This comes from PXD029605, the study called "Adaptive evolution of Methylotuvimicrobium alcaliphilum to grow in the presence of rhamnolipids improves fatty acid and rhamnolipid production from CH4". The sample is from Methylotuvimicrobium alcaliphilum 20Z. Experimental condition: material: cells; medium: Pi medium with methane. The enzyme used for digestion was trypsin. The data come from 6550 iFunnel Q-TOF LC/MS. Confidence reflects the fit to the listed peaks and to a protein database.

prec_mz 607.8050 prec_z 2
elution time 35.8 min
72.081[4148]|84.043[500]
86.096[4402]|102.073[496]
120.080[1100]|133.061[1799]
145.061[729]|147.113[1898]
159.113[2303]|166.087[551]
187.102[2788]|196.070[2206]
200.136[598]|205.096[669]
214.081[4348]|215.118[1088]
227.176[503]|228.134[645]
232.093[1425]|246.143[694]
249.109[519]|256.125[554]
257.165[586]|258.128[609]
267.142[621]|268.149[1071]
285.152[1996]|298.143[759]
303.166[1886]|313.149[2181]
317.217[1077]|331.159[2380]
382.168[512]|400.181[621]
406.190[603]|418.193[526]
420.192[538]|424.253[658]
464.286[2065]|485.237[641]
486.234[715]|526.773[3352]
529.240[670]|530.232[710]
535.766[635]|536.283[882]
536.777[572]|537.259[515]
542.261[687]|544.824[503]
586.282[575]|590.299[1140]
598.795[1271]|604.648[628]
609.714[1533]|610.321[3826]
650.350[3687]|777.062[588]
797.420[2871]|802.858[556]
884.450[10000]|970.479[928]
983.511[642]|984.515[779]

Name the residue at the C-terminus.
K = lysine.

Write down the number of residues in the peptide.
Residue count: 12.

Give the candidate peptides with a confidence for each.
GSSVSFGEFGLK, 0.99

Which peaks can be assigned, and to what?
72.081,imm(V)
84.043,imm(E-H2O)
86.096,imm(L/I)
120.080,imm(F)
145.061,b2+
147.113,y1+
205.096,internal-FG
214.081,b3-H2O+
232.093,b3+
303.166,a4+
313.149,b4-H2O+
317.217,y3+
331.159,b4+
400.181,b5-H2O+
418.193,b5+
464.286,y4+
526.773,y10-H2O++
598.795,precursor-H2O++
650.350,y6+
797.420,y7+
884.450,y8+
983.511,y9+
984.515,y9+ isotope

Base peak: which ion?
The annotation at m/z 884.450 is y8+, which stands for the last 8 residues (SFGEFGLK), charge 1+.

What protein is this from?
Large ribosomal subunit protein uL16 (rplP, G4STL1), residues 24 to 35.